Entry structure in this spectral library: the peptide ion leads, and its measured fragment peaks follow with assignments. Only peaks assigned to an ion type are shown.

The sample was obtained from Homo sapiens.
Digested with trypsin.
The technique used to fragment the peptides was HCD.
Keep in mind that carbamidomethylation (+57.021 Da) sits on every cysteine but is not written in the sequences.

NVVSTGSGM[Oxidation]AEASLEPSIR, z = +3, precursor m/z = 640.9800
102.055 21 Imm-E
158.093 9 y1-NH3
175.119 48 y1
186.124 100 a2
214.119 47 b2
313.187 18 b3
455.261 13 y4-NH3
472.288 96 y4
601.330 27 y5
714.416 16 y6
801.444 41 y7
872.484 39 y8
1001.531 17 y9
1072.558 12 y10
Chance of being right: 0.99